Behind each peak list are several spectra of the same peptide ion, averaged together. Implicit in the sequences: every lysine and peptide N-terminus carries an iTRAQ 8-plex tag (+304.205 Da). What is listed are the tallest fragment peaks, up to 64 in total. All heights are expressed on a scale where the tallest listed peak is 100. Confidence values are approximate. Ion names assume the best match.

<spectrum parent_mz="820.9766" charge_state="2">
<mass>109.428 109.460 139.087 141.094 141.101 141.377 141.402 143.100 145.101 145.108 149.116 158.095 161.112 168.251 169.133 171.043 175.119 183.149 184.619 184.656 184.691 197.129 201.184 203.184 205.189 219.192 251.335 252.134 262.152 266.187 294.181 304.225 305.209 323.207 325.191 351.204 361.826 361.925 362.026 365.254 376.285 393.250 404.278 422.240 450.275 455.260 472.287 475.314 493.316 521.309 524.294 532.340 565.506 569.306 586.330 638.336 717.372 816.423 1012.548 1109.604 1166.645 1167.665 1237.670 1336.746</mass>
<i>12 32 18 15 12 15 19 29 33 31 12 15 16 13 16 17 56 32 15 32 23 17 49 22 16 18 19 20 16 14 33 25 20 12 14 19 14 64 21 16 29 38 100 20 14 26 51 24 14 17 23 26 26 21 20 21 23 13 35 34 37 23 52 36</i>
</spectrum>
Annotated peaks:
y1+ +R 175.119
y2+ +S 262.152
y4+ +PI 472.287
y5+ +N 586.330
y6+ +M 717.372
y7+ +V 816.423
y9+ +PV 1012.548
y10+ +P 1109.604
y11+ +G 1166.645
y12+ +A 1237.670
b1+ +V 404.278
b2+ +A 475.314
b3+ +G 532.340
y1-NH3+ 158.095
y4-NH3+ 455.260
y5-NH3+ 569.306
a1+ 376.285
GPP internal 252.134
PPV internal 294.181
NPI internal 325.191
GPPV internal 351.204
PPVV internal 393.250
PPVVM internal 524.294
PPVVMN internal 638.336
intact tag 305.209
y11+ iso1 1167.665
Rank 1: VAGPPVVMNPISR - 99%
Elemental formula: C66[13C]7H125N20[15N]O19S; Matched intensity: 49%

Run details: Sample origin: Arabidopsis thaliana. Fragmentation used: HCD.